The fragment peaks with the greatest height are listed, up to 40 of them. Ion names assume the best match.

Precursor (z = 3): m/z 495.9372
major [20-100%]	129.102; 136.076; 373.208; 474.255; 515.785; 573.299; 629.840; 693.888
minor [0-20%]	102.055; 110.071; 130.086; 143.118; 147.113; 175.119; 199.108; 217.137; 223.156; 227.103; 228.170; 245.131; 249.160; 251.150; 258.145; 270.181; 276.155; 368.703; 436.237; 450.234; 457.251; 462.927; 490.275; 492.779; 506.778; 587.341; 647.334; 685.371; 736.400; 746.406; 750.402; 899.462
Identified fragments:
ion	m/z
y1-H2O+	129.102
y3+	373.208
y4+	474.255
imm. Y	136.076
imm. H	110.071
y1+	147.113
y1-NH3+	130.086
b2+	251.150
imm. E	102.055
b7+	899.462
y5+	587.341
y6+	750.402
b7++	450.234
b8++	506.778
a2+	223.156
y2+	276.155
y2-H2O+	258.145
b6+	736.400
b6++	368.703
Peptide: HLKVEEYITPEK - 0.99
Modified residues: none | Matched intensity: 50% | Backbone bonds with an ion: 7 of 11 | Source protein: Lipoyl synthase, mitochondrial (LIAS, O43766)

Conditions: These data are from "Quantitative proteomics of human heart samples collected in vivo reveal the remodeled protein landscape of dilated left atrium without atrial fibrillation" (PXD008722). organism=Homo sapiens. Conditions of this sample: material: right atrium biopsy; clinical group: mitral valve regurgitation; fraction: 8. Protein digestion was performed with trypsin. The fragmentation method was HCD, and the measurements were made on Q Exactive.